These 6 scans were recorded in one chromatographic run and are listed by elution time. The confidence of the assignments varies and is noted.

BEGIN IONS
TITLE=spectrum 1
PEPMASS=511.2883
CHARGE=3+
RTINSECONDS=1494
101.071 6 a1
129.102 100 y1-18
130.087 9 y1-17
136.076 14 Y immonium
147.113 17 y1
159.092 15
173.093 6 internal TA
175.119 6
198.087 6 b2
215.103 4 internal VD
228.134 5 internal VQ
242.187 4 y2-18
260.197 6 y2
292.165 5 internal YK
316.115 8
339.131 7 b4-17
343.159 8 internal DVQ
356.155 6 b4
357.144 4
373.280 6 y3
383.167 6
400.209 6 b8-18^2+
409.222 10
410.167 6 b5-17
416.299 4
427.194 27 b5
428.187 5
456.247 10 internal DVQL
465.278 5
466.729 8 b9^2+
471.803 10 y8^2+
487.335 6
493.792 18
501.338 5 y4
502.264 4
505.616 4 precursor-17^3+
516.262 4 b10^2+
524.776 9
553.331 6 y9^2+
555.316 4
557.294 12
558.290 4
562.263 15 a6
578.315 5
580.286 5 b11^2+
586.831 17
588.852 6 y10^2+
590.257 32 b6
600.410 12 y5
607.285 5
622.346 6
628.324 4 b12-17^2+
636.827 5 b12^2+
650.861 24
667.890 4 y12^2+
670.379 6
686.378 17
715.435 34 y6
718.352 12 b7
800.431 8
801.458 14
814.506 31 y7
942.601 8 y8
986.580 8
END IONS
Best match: QS[-18.0106]GTAYKVDVQLLK (confidence 0.70); or QSGT[-18.0106]AYKVDVQLLK (confidence 0.15)
The doubt is over which residue is modified.
From protein: S-layer protein (slp, Q6M088)
Protein's organism: Methanococcus maripaludis

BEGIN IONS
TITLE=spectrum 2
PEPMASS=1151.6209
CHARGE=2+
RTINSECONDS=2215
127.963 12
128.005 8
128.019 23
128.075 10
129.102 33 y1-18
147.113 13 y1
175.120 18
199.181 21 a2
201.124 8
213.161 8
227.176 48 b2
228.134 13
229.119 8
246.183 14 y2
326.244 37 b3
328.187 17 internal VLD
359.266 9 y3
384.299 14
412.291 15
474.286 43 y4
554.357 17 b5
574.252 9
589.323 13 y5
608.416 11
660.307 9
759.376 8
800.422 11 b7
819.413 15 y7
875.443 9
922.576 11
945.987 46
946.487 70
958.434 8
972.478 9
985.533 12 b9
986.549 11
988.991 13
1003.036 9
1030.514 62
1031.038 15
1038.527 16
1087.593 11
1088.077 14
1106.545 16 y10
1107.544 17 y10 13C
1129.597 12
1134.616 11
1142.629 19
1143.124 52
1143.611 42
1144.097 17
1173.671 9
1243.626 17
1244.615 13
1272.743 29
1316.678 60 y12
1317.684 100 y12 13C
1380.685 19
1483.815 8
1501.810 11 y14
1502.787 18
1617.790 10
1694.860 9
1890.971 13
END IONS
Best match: LIVLDMDGKPIGMVTEDDIVK isolated at M+1 (confidence 0.99)
Intensity explained: 39%
Cleavages seen: 12 of 20
From protein: CBS domain-containing protein (MMP1016, Q6LYH5)
Protein's organism: Methanococcus maripaludis
Residues the ladder does not order: L4-D5, M6-D7, G8-K9, P10-I11, G12-V14, T15-E16

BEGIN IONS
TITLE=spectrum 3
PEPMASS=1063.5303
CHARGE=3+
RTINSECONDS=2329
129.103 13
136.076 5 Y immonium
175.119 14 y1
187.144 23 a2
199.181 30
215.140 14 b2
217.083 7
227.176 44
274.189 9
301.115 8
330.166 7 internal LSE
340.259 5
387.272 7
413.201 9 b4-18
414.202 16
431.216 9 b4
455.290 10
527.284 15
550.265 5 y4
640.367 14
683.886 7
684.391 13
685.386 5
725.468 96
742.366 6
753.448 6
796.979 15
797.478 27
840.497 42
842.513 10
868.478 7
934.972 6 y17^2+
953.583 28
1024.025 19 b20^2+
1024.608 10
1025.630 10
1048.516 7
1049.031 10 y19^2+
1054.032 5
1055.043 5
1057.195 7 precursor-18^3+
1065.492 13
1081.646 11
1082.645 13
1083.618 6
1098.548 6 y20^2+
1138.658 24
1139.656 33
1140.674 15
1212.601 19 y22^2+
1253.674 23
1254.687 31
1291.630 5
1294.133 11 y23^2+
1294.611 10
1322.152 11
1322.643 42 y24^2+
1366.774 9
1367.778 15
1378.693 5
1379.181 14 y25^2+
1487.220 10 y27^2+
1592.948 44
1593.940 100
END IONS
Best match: TLSELGYNNVEVVLGDGTKGYLEN[+0.9840]APYDR isolated at M+1 (confidence 0.60); or TLSELGYN[+0.9840]NVEVVLGDGTKGYLENAPYDR isolated at M+1 (confidence 0.15); or TLSELGYNN[+0.9840]VEVVLGDGTKGYLENAPYDR isolated at M+1 (confidence 0.10); or something unlisted (confidence 0.15)
From protein: Protein-L-isoaspartate O-methyltransferase (pcm, Q6M116)
Protein's organism: Methanococcus maripaludis

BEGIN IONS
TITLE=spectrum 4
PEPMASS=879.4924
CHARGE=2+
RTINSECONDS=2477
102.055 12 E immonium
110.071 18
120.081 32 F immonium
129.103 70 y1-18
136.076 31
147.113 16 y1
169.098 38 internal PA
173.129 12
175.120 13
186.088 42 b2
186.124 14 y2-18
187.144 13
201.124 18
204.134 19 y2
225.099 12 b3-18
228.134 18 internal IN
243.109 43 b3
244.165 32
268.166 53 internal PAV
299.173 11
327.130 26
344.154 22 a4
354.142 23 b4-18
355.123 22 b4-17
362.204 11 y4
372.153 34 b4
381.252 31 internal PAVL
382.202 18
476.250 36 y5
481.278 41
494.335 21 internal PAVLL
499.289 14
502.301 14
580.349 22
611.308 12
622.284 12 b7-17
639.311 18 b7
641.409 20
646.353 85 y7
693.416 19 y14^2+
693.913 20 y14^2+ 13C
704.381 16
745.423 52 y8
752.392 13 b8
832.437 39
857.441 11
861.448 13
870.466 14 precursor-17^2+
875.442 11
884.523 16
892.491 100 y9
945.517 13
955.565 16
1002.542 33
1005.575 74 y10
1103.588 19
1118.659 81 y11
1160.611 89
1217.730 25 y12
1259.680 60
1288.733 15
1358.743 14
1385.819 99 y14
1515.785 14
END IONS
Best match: ANGEPAVLLFVGINGTGK isolated at M+1 (confidence 0.99)
Intensity explained: 63%
Cleavages seen: 13 of 17
From protein: Signal recognition particle receptor FtsY (ftsY, Q6LZE6)
Protein's organism: Methanococcus maripaludis
Residues the ladder does not order: A1-N2, P5-A6, G12-I13, G15-T16

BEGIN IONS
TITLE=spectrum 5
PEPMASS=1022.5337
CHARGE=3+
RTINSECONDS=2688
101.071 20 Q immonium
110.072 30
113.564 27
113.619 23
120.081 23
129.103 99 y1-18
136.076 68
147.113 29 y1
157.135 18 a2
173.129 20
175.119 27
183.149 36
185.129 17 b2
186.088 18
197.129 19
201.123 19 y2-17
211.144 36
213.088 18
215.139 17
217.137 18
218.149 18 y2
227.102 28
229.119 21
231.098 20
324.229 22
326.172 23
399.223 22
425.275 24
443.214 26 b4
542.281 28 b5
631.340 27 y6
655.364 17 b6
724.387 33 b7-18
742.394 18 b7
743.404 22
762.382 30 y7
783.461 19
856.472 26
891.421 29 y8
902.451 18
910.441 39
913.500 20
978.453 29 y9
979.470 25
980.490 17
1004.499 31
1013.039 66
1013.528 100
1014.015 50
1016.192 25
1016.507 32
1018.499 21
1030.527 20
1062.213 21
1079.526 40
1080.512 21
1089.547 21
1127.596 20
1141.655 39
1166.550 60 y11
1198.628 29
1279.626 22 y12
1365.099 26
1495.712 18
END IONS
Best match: ALEEVLSLGLTTP[+15.9949]DLGGTLSTSEMGQEVAK isolated at M+3 (confidence 0.90)
Intensity explained: 29%
Cleavages seen: 13 of 29
From protein: 3-isopropylmalate dehydrogenase (leuB, Q6LZT4)
Protein's organism: Methanococcus maripaludis
Residues the ladder does not order: A1-L2, L8-T18, S20-T21, G25-V28

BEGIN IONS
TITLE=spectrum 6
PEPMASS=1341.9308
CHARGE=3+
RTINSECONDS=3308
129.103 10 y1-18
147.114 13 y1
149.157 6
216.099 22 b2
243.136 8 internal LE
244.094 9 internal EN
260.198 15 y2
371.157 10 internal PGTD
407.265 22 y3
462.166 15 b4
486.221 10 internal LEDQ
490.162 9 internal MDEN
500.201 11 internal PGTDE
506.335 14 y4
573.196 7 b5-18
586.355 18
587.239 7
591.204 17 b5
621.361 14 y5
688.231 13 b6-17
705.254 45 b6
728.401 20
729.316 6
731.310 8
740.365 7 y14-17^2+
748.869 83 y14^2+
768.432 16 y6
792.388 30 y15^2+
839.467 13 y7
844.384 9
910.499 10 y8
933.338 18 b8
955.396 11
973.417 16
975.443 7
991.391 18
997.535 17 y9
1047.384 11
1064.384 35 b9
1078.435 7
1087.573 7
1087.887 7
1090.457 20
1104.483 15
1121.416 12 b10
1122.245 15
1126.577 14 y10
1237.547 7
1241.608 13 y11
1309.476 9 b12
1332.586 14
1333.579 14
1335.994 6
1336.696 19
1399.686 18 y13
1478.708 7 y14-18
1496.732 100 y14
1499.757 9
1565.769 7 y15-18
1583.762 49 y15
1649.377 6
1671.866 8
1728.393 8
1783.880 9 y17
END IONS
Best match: SQMDENPMMGGMLEDQLEMASLSPGTDESAAFDVFLK isolated at M+2 (confidence 0.95)
Intensity explained: 71%
Cleavages seen: 23 of 36
From protein: Putative arsenical pump-driving ATPase (arsA, Q6M0V5)
Protein's organism: Methanococcus maripaludis
Residues the ladder does not order: S1-Q2, M3-D4, P7-M8, G11-M12, L13-A20, S21-L22, G25-T26

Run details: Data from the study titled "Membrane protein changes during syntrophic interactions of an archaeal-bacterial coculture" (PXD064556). The study covers Nitratidesulfovibrio vulgaris str. Hildenborough and Methanococcus maripaludis S2. Sample details: treatment: monoculture; material: whole cells; medium: CCMA medium, anaerobic, 37 °C; time: stationary phase. Proteolytic enzyme: trypsin. Spectra were acquired by HCD fragmentation; the instrument was Orbitrap Exploris 480.